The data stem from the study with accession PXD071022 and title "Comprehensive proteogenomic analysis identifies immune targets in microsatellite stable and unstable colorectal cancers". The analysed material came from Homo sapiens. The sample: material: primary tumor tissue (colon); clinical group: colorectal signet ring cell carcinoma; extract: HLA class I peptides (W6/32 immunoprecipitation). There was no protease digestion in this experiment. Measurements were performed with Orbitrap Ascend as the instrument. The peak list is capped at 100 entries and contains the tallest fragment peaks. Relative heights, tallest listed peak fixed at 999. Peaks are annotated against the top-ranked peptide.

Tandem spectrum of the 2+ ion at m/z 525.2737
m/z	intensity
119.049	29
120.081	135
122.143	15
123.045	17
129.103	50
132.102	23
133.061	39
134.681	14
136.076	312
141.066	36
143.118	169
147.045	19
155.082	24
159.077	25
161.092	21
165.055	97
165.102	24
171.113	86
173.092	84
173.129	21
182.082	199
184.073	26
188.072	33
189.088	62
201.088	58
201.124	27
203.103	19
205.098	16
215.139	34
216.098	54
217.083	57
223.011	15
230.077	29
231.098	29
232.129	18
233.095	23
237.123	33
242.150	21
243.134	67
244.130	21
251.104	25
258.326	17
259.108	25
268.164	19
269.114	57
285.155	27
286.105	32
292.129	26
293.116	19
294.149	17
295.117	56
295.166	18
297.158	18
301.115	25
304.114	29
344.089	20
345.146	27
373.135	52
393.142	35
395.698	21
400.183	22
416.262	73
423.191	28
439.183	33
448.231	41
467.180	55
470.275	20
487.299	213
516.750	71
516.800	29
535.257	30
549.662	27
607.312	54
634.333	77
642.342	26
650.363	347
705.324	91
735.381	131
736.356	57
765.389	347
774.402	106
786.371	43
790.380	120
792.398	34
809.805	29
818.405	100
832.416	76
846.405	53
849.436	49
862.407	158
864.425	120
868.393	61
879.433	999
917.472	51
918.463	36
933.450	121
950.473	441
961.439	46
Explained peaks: 132.10 [y1]; 416.26 [y3]; 487.30 [y4]; 650.36 [y5]; 765.39 [y6]; 879.43 [y7]; 950.47 [y8]; 171.11 [b2]; 285.16 [b3]; 400.18 [b4]; 790.38 [b7]; 395.70 [b7^2+]; 242.15 [y2-H2O]; 243.13 [y2-NH3]; 470.28 [y4-NH3]; 862.41 [y7-NH3]; 933.45 [y8-NH3]; 143.12 [a2]; 230.08 [int(ND)]; 301.12 [int(AND)]; 393.14 [int(NDY)]; 136.08 [imm(Y)]
Possible peptides:
  VANDYARQL (prob. 0.99)
Calculated monoisotopic mass: 1048.5302 Da | Mass error: +2.6 ppm | Cleavages seen: 8 of 8 | Protein's organism: Homo sapiens | Residues whose order the peaks leave open: none
Probably co-isolated: GEETSVRSW [z=2] - 205.10 [y1]; 292.13 [y2]; 448.23 [y3]; 634.33 [y5]; 735.38 [y6]; 864.43 [y7]